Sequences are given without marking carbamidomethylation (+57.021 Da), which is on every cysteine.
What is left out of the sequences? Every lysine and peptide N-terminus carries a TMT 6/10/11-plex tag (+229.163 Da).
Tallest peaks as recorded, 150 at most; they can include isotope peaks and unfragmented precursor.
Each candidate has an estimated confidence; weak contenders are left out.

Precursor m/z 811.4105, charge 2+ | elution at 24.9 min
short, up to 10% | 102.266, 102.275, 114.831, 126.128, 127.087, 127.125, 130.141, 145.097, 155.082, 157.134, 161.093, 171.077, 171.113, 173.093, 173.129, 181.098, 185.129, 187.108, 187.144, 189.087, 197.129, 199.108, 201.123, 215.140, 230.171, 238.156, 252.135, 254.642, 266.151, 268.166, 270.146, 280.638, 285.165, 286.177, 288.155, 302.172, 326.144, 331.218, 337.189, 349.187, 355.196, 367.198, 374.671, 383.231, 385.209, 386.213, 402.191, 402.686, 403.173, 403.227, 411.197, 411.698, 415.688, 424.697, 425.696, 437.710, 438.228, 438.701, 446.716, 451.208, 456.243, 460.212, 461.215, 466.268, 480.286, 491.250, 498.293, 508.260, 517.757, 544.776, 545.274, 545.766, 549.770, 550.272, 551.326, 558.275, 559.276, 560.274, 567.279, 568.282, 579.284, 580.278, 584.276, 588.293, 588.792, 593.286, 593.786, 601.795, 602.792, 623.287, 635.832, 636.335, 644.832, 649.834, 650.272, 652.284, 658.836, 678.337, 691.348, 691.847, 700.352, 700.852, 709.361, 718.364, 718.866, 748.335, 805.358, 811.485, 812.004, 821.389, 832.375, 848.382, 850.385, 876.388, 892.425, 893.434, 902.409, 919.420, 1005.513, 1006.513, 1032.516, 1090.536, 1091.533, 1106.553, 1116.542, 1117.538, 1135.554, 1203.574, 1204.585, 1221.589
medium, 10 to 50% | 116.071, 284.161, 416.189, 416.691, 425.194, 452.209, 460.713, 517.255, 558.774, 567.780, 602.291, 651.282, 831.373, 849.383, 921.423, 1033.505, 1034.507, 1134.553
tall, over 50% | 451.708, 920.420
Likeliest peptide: TCCPTALTSITAP
Estimated confidence: 0.99
Formula: C65[13C]4H117N16[15N]O23S2
Monoisotopic mass: 1620.8054 Da
Share of listed intensity explained: 39%
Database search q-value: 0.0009
Protein: Pherophorin domain-containing protein (CHLRE_17g717850v5, A0A2K3CQ34)
Order not fixed by the main ion series: none
Labelled peaks: 116.071 y1, 126.128 reporter ion, 127.125 reporter ion, 130.141 reporter ion, 187.108 y2, 230.171 intact tag, 268.166 internal TAL-H2O, 270.146 y3-H2O, 284.161 internal LTS-H2O, 285.165 internal LTS-H2O iso1, 286.177 internal TAL, 288.155 y3, 302.172 internal LTS, 331.218 b1, 383.231 y4-H2O, 491.250 b2, 623.287 a3, 651.282 b3, 652.284 b3 iso1, 748.335 b4, 821.389 a5, 831.373 b5-H2O, 832.375 b5-H2O iso1, 849.383 b5, 850.385 b5 iso1, 892.425 a6, 893.434 a6 iso1, 902.409 b6-H2O, 920.420 b6, 921.423 b6 iso1, 1005.513 a7, 1006.513 a7 iso1, 1033.505 b7, 1034.507 b7 iso1, 1106.553 a8, 1116.542 b8-H2O, 1117.538 b8-H2O iso1, 1134.553 b8, 1135.554 b8 iso1, 1203.574 b9-H2O, 1204.585 b9-H2O iso1, 1221.589 b9

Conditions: Sample origin: Chlamydomonas reinhardtii. Conditions of this sample: material: extracellular vesicles from culture medium. For digestion, trypsin was used. Which instrument and fragmentation? Orbitrap Fusion and HCD.